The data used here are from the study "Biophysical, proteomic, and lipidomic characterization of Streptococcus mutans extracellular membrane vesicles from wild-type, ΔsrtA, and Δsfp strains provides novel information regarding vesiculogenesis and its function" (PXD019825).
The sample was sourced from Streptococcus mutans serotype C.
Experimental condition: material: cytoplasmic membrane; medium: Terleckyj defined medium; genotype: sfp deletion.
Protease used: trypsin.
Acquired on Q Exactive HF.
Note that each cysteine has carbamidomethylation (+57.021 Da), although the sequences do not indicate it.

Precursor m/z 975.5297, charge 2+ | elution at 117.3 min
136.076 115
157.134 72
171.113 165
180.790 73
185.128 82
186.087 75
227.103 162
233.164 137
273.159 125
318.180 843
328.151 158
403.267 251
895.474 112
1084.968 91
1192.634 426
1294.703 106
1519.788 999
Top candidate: IGFIPETPSLYEELTLK (prob. 90%)
Modified residues: none
Chemical formula: C92H144N18O28
Theoretical neutral mass: 1949.0397 Da
Mass error: +2.6 ppm
Explained intensity: 75%
Protein: ABC transporter ATP-binding protein (IGS65_005805, A0AAX1K0Q1)
Position in protein: 76-92
Protein's organism: Streptococcus mutans
Observed mass: 1949.045 Da
Residues the ladder does not order: I1-G2, P5-T7, P8-L10, Y11-K17
Peak labels: y7+ = 895.474, y10+ = 1192.634, y13+ = 1519.788, b2+ = 171.113, b3+ = 318.180, int. PE = 227.103, int. PET = 328.151, immonium Y = 136.076